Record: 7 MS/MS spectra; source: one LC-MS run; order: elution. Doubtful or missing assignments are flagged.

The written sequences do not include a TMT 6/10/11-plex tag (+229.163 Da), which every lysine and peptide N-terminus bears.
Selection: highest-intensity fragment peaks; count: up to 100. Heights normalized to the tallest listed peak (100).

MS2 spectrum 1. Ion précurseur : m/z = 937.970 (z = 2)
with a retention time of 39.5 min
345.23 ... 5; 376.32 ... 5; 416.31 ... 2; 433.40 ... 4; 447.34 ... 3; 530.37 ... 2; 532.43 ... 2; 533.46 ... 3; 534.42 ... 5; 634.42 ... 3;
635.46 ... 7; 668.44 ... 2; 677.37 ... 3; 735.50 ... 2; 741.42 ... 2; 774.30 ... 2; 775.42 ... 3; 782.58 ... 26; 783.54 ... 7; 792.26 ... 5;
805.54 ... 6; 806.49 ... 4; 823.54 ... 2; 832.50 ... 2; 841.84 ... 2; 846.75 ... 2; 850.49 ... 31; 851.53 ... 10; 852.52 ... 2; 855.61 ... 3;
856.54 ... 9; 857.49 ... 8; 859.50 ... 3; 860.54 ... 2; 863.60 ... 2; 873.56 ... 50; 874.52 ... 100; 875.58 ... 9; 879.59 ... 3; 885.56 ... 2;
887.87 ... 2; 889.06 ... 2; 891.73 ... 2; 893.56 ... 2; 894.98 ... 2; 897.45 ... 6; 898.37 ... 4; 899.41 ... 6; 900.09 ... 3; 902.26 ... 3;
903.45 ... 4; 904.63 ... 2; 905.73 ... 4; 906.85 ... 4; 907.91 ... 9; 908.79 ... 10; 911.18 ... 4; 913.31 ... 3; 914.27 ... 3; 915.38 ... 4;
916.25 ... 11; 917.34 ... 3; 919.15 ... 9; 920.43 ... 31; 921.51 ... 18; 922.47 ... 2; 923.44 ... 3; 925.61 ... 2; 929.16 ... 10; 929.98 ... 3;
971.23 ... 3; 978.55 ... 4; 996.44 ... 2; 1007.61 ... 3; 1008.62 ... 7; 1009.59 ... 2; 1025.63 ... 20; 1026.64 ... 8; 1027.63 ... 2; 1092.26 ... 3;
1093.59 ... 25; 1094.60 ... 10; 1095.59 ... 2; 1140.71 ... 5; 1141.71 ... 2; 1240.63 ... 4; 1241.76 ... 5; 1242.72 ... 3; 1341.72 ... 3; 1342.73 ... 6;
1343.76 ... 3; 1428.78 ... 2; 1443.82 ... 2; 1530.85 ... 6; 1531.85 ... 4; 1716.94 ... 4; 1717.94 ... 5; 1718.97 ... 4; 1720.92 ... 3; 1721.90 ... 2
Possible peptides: {"N(deam)STTTDQN(deam)FTSAK": "99%"}
Modifications: deamidation on N1 and deamidation on N8 | Formula: C73[13C]8H129N17[15N]2O31 | Matched intensity: 37% | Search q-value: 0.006
Fragment annotation:
850.49	b6
782.58	y5
1093.59	b8
1025.63	y7
929.16	precursor-18^2
1094.60	b8 iso1
851.53	b6 iso1
1026.64	y7 iso1
783.54	y5 iso1
1008.62	y7-17
635.46	y4
1342.73	y10
1530.85	y12
534.42	y3
1241.76	y9
1140.71	y8
376.32	y1
345.23	b1
1240.63	b9
978.55	b7
1531.85	y12 iso1
447.34	y2
634.42	b4
1007.61	y7-18
533.46	b3
879.59	y6-18
1242.72	y9 iso1
1341.72	b10
1343.76	y10 iso1
1141.71	y8 iso1
1009.59	y7-17 iso1
832.50	b6-18
735.50	b5
1443.82	y11
1428.78	b11

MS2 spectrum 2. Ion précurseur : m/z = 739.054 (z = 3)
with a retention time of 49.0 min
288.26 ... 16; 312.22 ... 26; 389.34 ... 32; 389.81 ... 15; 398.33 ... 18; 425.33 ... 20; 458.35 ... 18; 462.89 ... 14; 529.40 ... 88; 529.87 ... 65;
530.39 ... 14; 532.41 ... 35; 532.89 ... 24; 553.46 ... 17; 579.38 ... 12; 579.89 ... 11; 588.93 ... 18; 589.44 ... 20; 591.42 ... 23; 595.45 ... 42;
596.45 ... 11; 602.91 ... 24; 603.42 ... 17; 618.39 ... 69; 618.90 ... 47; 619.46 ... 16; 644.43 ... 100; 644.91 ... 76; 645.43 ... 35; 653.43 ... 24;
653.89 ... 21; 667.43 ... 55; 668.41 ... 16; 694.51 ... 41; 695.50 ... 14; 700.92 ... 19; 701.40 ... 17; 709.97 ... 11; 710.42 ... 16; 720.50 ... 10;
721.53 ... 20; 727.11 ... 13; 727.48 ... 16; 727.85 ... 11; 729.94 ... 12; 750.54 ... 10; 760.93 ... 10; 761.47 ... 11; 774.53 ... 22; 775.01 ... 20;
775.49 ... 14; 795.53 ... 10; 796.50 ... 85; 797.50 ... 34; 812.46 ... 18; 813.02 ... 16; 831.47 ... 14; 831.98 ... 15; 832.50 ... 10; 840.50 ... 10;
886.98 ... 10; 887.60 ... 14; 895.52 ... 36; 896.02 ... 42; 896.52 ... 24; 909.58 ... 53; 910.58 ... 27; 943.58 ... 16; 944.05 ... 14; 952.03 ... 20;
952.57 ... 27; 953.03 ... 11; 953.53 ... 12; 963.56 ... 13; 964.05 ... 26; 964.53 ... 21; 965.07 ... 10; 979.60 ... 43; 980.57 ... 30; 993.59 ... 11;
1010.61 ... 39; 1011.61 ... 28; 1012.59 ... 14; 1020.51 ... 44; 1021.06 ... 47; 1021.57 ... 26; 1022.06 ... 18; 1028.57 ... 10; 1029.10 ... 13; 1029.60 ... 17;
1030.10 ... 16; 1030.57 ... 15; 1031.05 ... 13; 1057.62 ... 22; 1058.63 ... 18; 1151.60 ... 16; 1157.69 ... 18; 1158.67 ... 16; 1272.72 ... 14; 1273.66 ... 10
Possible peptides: {"VEHVTFN(deam)FTLENQIHR selected as M+1": "90%"}
Modifications: deamidation on N7 | Formula: C97[13C]4H153N26[15N]O29 | Matched intensity: 45%
Fragment annotation:
644.43	b9-18^2
529.40	b7^2
796.50	y6
667.43	y5
909.58	y7
1020.51	b15^2
595.45	b3
694.51	b4
1010.61	y8
895.52	b13^2
797.50	y6 iso1
1011.61	y8 iso1
910.58	y7 iso1
312.22	y2
602.91	b8^2
653.43	b9^2
774.53	b11^2
1057.62	b7
952.03	b14^2
425.33	y3
398.33	b5^2
458.35	b2
1157.69	y9
1058.63	b7 iso1
553.46	y4
1029.60	a7
668.41	y5 iso1
1158.67	y9 iso1
695.50	b4 iso1
831.47	b12^2
1272.72	y10
579.38	y9^2
709.97	b10^2
596.45	b3 iso1
795.53	b5
1273.66	y10 iso1
760.93	y12^2

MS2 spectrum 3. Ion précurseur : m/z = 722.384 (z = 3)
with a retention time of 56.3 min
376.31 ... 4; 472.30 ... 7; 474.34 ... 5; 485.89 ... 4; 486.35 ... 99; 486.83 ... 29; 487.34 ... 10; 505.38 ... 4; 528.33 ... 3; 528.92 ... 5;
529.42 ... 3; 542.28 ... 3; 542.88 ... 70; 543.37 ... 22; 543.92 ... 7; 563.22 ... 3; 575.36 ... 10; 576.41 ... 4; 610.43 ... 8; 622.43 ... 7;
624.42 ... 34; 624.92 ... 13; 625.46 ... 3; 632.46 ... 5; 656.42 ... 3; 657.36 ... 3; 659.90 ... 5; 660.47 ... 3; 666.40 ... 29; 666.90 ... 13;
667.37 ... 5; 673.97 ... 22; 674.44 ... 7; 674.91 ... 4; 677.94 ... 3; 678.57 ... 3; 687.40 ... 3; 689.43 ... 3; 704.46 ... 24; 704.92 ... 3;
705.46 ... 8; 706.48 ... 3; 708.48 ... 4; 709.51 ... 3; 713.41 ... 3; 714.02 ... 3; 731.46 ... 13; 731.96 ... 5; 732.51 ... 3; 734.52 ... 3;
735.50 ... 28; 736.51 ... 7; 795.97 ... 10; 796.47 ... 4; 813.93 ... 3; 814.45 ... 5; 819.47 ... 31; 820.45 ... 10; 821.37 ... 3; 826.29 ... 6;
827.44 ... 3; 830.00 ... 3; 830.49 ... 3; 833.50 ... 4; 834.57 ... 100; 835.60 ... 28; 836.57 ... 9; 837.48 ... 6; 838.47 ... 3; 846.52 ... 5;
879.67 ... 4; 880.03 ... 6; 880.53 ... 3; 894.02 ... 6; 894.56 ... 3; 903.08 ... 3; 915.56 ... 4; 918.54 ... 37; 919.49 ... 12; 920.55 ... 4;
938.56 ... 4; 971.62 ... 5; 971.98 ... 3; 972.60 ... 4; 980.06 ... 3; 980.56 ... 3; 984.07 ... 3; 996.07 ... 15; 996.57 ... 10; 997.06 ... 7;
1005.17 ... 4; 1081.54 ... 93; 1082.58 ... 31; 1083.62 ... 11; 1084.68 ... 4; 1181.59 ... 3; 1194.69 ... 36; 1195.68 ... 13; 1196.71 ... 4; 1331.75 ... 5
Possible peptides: {"YGTALVHLYVN(deam)ETLAN(deam)R": "99%"}
Modifications: deamidation on N11 and deamidation on N16 | Formula: C95[13C]4H154N23[15N]O30 | Matched intensity: 69% | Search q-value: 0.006
Fragment annotation:
834.57	b6
486.35	b7^2
1081.54	y9
542.88	b8^2
918.54	y8
1194.69	y10
624.42	b9^2
819.47	y7
1082.58	y9 iso1
666.40	y11^2
835.60	b6 iso1
735.50	b5
704.46	y6
673.97	b10^2
996.07	b16^2
731.46	b11^2
1195.68	y10 iso1
919.49	y8 iso1
575.36	y5
795.97	b12^2
820.45	y7 iso1
736.51	b5 iso1
622.43	b4
971.62	b7
846.52	b13^2
1331.75	y11
474.34	y4
938.56	b15^2
576.41	y5 iso1
687.40	y6-17
903.08	b14^2

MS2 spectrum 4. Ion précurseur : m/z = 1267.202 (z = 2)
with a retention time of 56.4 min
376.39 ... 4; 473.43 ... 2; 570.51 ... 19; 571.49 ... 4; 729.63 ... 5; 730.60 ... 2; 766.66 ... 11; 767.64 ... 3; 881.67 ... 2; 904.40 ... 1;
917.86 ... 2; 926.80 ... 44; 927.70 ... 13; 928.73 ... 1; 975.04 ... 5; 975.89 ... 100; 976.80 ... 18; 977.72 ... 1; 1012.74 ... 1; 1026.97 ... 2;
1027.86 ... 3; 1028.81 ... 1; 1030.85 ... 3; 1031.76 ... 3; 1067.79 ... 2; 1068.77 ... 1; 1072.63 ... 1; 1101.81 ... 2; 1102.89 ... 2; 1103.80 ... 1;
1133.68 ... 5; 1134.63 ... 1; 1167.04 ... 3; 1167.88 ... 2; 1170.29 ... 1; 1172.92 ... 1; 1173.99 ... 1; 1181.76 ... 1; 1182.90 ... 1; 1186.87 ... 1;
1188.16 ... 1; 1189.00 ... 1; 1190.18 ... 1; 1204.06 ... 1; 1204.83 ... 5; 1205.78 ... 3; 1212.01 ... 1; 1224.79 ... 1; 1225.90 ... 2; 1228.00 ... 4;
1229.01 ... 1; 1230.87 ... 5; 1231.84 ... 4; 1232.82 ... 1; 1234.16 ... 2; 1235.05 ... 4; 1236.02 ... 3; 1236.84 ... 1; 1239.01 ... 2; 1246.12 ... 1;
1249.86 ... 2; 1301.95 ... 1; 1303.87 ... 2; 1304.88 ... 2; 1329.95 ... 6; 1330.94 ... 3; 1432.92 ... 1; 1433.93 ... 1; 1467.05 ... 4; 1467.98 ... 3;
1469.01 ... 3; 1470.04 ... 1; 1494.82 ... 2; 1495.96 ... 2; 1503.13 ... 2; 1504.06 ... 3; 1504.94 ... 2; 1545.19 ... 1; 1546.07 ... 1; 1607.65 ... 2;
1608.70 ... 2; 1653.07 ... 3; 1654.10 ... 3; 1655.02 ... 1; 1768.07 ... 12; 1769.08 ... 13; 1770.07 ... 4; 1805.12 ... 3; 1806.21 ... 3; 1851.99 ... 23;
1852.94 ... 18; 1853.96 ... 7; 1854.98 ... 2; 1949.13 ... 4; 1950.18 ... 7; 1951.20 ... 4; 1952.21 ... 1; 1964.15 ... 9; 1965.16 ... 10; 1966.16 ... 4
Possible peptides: {"VSVVN(deam)STLAEVHWDPVPPK": "95%"}
Modifications: deamidation on N5 | Formula: C111[13C]8H187N25[15N]2O33 | Matched intensity: 30% | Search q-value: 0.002
Fragment annotation:
570.51	y3
1769.08	b14 iso1
1768.07	b14
766.66	y5
1965.16	b16 iso1
1964.15	b16
1329.95	b11
1204.83	y8
1230.87	b10
729.63	b5
571.49	y3 iso1
1467.05	b12
1231.84	b10 iso1
376.39	y1
767.64	y5 iso1
1504.06	y11
1805.12	y14
1330.94	b11 iso1
1653.07	b13
1806.21	y14 iso1
1205.78	y8 iso1
1467.98	b12 iso1
1030.85	b8
1654.10	b13 iso1
1504.94	y11 iso1
1101.81	b9
881.67	y6
1067.79	y7
730.60	b5 iso1
1068.77	y7 iso1

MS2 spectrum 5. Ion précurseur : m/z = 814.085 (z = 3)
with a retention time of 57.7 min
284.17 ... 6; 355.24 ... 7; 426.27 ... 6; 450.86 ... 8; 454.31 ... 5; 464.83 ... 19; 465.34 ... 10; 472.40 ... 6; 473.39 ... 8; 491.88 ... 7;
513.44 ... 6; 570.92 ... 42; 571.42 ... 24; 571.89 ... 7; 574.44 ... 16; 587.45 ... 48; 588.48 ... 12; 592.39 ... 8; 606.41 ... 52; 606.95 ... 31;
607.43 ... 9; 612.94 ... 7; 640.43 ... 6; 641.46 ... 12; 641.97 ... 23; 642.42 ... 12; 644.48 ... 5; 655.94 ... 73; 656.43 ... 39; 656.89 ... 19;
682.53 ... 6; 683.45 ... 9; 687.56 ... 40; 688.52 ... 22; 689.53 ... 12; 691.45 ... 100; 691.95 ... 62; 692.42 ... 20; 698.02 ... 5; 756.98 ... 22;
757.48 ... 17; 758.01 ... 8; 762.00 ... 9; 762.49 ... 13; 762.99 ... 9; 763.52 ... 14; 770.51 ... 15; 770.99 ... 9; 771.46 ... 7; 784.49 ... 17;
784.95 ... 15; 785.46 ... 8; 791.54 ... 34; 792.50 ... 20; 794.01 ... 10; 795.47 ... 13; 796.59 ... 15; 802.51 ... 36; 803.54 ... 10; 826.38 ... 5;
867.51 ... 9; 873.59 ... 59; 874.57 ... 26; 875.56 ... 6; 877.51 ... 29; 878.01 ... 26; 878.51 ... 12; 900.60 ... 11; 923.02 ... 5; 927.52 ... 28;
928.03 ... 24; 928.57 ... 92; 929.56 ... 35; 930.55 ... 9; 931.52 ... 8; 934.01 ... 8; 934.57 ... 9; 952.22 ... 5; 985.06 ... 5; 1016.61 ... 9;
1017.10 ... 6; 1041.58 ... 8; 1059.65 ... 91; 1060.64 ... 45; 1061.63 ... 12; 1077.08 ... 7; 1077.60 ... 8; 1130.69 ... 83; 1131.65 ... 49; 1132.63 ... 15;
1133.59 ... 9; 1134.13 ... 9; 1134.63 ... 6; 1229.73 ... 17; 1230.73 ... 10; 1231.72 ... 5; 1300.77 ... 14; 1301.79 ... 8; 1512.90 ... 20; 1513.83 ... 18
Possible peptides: {"LEDGFHPDAVAWAN(deam)LTNAIR": "98%"}
Modifications: deamidation on N14 | Formula: C107[13C]4H167N28[15N]O33 | Matched intensity: 65% | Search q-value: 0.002
Fragment annotation:
691.45	b11^2
928.57	b6
1059.65	y9
1130.69	y10
655.94	b10^2
873.59	y8
606.41	b9^2
1131.65	y10 iso1
587.45	b3
1060.64	y9 iso1
570.92	b8^2
687.56	y6
802.51	y7
929.56	b6 iso1
791.54	b5
877.51	b14^2
927.52	y17^2
874.57	y8 iso1
641.97	y12-18^2
688.52	y6 iso1
756.98	y14^2
792.50	b5 iso1
1512.90	y14
464.83	b6^2
1513.83	y14 iso1
1229.73	y11
784.49	b12^2 or y7-18
574.44	y5
763.52	a5
1300.77	y12
588.48	b3 iso1
900.60	a6
803.54	y7 iso1
1230.73	y11 iso1
1301.79	y12 iso1
934.01	b15^2
473.39	y4
1077.08	b18^2
682.53	b11-18^2
472.40	b2
513.44	b7^2
644.48	b4
454.31	b2-18

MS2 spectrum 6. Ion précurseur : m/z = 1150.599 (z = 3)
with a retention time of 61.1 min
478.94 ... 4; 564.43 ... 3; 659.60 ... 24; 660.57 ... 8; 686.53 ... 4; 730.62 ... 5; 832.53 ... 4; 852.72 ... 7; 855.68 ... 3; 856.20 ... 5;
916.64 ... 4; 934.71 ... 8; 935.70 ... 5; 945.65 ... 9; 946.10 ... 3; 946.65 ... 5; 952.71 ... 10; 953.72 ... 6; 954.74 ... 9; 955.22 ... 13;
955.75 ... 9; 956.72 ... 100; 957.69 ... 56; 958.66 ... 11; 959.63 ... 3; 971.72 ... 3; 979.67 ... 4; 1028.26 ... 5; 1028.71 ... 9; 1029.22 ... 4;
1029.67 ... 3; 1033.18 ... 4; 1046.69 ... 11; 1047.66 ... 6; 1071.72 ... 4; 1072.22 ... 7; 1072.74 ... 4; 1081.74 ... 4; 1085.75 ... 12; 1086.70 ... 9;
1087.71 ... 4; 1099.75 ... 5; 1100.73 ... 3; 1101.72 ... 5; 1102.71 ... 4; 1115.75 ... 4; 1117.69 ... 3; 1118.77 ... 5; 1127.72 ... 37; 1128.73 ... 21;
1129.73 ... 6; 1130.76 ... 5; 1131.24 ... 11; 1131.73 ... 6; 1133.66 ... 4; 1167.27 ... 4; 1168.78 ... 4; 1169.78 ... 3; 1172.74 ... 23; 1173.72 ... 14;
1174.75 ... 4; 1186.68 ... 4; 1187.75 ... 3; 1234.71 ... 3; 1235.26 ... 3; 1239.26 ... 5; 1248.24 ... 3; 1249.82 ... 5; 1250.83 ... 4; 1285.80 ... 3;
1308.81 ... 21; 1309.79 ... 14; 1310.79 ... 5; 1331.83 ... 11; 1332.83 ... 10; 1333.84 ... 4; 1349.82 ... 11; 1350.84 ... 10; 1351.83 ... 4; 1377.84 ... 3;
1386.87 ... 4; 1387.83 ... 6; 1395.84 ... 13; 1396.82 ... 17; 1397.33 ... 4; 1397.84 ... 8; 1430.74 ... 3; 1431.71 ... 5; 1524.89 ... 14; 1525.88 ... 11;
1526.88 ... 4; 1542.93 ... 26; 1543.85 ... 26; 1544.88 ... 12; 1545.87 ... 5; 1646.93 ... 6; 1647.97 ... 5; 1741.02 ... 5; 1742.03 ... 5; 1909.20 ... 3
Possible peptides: {"ETQEN(deam)LTVYSFPTPLLTLSEPEAPEGK": "75%", "ETQ(deam)ENLTVYSFPTPLLTLSEPEAPEGK": "15%"}
Fragment annotation (first sequence):
956.72	y7
957.69	y7 iso1
1127.72	b8-18
1543.85	b11 iso1
1542.93	b11
659.60	y4
1172.74	y9
1308.81	b9
1173.72	y9 iso1
1524.89	b11-18
1395.84	b10
1085.75	y8
1046.69	b7
954.74	y16^2
1086.70	y8 iso1
945.65	b6
660.57	y4 iso1
1047.66	b7 iso1
1742.03	b13 iso1
1028.26	y17^2
1741.02	b13
730.62	y5
1386.87	y11
478.94	y7^2
1071.72	y18^2
832.53	b5
855.68	y14^2
1285.80	y10
1377.84	b10-18

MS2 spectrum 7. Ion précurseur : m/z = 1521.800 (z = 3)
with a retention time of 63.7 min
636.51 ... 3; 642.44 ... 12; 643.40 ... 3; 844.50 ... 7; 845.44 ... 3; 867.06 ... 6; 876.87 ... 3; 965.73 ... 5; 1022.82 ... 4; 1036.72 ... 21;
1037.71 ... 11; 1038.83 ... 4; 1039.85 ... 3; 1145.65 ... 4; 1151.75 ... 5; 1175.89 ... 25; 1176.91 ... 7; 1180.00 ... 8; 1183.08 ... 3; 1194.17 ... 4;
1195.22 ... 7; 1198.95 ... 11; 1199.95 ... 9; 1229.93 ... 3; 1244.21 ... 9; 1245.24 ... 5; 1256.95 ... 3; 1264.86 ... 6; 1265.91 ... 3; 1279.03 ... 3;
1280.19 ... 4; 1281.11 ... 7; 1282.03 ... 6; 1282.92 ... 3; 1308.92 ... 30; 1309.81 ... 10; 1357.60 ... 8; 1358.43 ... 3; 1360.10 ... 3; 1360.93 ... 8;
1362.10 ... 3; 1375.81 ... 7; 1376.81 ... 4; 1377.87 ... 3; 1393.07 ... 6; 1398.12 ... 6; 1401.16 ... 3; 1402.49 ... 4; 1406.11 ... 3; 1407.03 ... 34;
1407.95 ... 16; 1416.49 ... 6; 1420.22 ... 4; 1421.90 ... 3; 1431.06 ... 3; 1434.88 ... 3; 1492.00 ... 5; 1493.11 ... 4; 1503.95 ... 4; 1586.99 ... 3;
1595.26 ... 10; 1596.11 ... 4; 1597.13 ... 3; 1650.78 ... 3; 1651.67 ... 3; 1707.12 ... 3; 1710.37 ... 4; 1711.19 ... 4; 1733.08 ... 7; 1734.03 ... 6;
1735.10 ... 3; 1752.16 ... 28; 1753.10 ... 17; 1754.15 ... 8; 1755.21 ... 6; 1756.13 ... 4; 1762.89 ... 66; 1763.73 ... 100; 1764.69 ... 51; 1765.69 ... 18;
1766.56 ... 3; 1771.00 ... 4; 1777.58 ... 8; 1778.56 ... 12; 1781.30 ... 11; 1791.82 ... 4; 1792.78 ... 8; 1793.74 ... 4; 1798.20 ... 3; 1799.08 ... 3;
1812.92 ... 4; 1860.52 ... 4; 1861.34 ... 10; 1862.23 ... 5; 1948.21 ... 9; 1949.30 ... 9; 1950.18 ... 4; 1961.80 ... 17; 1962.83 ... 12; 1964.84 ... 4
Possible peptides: {"APEDSN(deam)TTVTEKPTLGQEEEPVPYGGILDASLELFK": "95%"}
Modifications: deamidation on N6 | Formula: C195[13C]12H327N42[15N]3O69 | Matched intensity: 33% | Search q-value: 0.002
Fragment annotation:
1407.03	b22^2
1308.92	b20^2
1752.16	y14
1036.72	y7
1961.80	y32^2
1753.10	y14 iso1
642.44	b4
1037.71	y7 iso1
1595.26	y25^2
1948.21	y16
1244.21	b19^2
1949.30	y16 iso1
1180.00	b18^2
1357.60	b21^2 or b11-18
1375.81	b11
844.50	b6
1733.08	b12
1264.86	y9
1492.00	y12
1151.75	y8
965.73	y6
1493.11	y12 iso1
1145.65	b9
1376.81	b11 iso1
643.40	b4 iso1
845.44	b6 iso1
1434.88	y11
1707.12	b28^2
636.51	y3
1265.91	y9 iso1

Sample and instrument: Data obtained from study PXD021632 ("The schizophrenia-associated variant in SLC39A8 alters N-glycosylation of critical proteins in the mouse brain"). The material is from Mus musculus. The study asks whether the schizophrenia-associated A391T variant of the manganese transporter SLC39A8 changes protein N-glycosylation in the brain, using homozygous knock-in mice compared with wild type. Cortex N-glycopeptides from several mice were enriched, TMT-labelled, pooled and fractionated by high-pH reversed phase. These runs are fractions of one multiplexed pool. Recorded for this sample: material: cerebral cortex; time: adult; extract: N-glycopeptides (HILIC and multi-lectin enrichment, PNGase F deglycosylated); fraction: 9. Proteins were proteolysed with trypsin. The spectra come from Orbitrap Fusion Lumos, and fragmentation was by CID. Fragment masses are of low resolution, good to about 0.5 m/z.